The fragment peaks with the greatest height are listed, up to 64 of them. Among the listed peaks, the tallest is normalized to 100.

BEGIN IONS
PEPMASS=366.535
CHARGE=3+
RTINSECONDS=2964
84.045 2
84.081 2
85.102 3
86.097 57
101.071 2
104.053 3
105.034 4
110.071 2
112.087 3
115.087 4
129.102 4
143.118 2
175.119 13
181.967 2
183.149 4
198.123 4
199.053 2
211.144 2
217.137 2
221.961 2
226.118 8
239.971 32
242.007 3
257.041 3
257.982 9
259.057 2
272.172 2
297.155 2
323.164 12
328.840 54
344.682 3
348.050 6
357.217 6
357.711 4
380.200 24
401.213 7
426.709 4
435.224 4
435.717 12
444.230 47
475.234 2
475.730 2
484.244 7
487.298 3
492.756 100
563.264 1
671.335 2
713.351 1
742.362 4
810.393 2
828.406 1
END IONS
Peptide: LPQAMRPER
Estimated confidence: secure, 99%
Mods: none | Theoretical neutral mass: 1096.5811 Da | Intensity explained: 75% | Cleavages seen: 6 of 8 | Taxon: Pseudomonas aeruginosa
Fragment annotation: 84.045 (E-H2O immonium), 86.097 (L/I immonium), 101.071 (Q immonium), 104.053 (M immonium), 112.087 (R-NH3 immonium), 175.119 (y1), 183.149 (a2), 198.123 (internal PQ-CO), 211.144 (b2), 226.118 (internal PQ), 297.155 (internal PQA), 328.840 (y8^3), 344.682 (y5^2), 380.200 (y6^2), 401.213 (y3), 435.224 (y7-H2O^2), 435.717 (y7-NH3^2), 444.230 (y7^2), 484.244 (y8-NH3^2), 492.756 (y8^2), 671.335 (y5-NH3), 742.362 (y6-NH3)

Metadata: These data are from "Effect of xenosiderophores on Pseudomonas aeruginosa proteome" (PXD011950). Sample origin: Pseudomonas aeruginosa PAO1. Cells lysed by sonication; protein precipitated with ammonium acetate in methanol, reduced, alkylated and digested with trypsin; nanoLC-MS/MS on an EASY-nLC 1000 with a Q Exactive Plus, label-free shotgun proteomics. Sample details: strain: PAO1; material: cell lysate; medium: iron-starvation medium. Proteins were digested with trypsin.